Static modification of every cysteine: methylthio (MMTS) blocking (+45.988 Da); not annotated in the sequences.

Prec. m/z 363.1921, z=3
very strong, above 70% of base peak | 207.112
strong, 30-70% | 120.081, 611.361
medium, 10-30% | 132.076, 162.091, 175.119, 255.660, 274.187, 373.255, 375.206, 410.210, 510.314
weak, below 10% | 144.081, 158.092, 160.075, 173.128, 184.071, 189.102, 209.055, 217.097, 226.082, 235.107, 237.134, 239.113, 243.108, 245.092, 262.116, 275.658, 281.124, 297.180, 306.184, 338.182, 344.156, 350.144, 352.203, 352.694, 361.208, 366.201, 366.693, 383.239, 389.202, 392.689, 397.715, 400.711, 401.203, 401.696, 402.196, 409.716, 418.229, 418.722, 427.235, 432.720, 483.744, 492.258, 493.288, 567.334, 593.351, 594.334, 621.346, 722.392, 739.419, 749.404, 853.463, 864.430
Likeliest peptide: SFNQTHVVR, probability 0.99
Chemical formula: C47H74N16O14 | Monoisotopic mass: 1086.5570 Da | Error: -2.4 ppm | Matched intensity: 72% | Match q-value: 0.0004 | Neutral mass: 1086.554 Da | Termini: one end was not made by the enzyme
Identified fragments:
- Imm-F, 120.081
- y1-NH3, 158.092
- y1, 175.119
- a2, 207.112
- b2-H2O, 217.097
- b2, 235.107
- int(HV), 237.134
- int(TH), 239.113
- int(NQ), 243.108
- y4(2+), 255.660
- int(FN), 262.116
- y2, 274.187
- y5-H2O(2+), 297.180
- y5(2+), 306.184
- int(THV), 338.182
- int(NQT), 344.156
- y6-H2O(2+), 361.208
- y3, 373.255
- y7-H2O(2+), 418.229
- y7-NH3(2+), 418.722
- y7(2+), 427.235
- y8-NH3(2+), 492.258
- y4-NH3, 493.288
- y4, 510.314
- y5-H2O, 593.351
- y5-NH3, 594.334
- y5, 611.361
- y6-NH3, 722.392
- y6, 739.419
- y7, 853.463

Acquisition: Taxon: Marchantia polymorpha. The peptides come from proteins digested with trypsin. MS instrument: Orbitrap Exploris 480 | fragmentation: HCD.